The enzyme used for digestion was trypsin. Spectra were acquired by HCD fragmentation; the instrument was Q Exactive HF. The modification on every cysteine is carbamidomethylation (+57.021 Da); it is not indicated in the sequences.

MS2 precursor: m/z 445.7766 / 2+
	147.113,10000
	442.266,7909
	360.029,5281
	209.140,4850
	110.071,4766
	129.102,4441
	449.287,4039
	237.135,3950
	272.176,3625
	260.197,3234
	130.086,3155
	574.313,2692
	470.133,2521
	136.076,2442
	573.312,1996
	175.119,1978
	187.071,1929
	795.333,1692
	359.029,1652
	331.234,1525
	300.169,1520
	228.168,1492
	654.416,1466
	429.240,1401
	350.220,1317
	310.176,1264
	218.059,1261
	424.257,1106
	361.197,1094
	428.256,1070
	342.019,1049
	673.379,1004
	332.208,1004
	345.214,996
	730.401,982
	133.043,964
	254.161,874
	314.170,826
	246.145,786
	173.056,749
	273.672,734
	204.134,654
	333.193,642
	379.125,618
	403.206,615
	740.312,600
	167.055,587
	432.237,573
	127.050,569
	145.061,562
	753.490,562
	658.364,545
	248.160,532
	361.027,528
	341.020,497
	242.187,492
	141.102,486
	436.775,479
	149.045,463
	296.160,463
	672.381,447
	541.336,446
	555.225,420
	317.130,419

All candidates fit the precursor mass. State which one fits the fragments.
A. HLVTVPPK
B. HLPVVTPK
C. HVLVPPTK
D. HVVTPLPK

Best fit: C

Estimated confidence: 99%
Ion assignments: 110.071 [immonium H], 129.102 [y1-18], 130.086 [y1-17], 147.113 [y1], 209.140 [a2], 237.135 [b2], 248.160 [y2], 273.672 [b5^2], 296.160 [PPT internal], 332.208 [b3-18], 345.214 [y3], 350.220 [b3], 424.257 [y4-18], 436.775 [precursor-18^2], 442.266 [y4], 449.287 [b4], 541.336 [y5], 654.416 [y6], 753.490 [y7]
Apparently also in the isolation window: CGVGINNR (2+), giving 175.119 [y1], 218.059 [b2], 317.130 [b3], 403.206 [y3], 573.312 [y5], 672.381 [y6]